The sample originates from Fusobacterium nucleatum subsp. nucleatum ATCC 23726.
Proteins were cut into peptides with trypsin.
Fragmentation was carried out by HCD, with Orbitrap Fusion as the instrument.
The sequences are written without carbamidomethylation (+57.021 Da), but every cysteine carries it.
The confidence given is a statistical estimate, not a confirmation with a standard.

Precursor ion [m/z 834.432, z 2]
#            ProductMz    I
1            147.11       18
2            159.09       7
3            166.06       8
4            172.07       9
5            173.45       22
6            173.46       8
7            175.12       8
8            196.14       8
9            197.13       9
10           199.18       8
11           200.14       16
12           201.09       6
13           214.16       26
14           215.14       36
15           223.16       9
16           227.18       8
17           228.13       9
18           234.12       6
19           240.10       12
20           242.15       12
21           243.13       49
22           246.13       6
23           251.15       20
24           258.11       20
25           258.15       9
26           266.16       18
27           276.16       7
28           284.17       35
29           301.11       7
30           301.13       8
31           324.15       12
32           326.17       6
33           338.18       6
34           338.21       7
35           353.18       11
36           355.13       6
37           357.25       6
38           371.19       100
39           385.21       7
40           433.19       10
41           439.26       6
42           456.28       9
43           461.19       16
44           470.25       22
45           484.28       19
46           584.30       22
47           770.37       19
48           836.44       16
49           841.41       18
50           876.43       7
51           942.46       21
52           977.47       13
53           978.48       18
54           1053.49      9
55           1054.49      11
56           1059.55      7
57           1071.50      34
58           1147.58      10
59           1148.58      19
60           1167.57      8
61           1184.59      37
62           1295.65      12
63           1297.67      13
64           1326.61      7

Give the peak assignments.
147.11: y1 | 284.17: y2 | 470.25: y3 | 584.30: y4 | 770.37: y5 | 841.41: y6 | 942.46: y7 | 1071.50: y8 | 1184.59: y9 | 1297.67: y10 | 243.13: b2 | 371.19: b3 | 484.28: b4 | 266.16: y2-H2O | 1053.49: y8-H2O | 1167.57: y9-NH3 | 353.18: b3-H2O | 215.14: a2 | 456.28: a4 | 199.18: internal II-CO | 214.16: internal QI-CO | 227.18: internal II | 240.10: internal EQ-H2O | 242.15: internal QI | 258.11: internal EQ | 301.13: internal WN | 324.15: internal WH | 159.09: imm. W | 1054.49: y8-H2O M+1

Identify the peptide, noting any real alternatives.
LEQIIETAWNWHK [almost certain, 99%]
Likely co-fragmented peptide: GNEAFGITGAMIEEAR (2+, m/z 833.40): 172.07: b2 | 175.12: y1 | 301.11: b3 | 876.43: y8 | 977.47: y9 | 1147.58: y11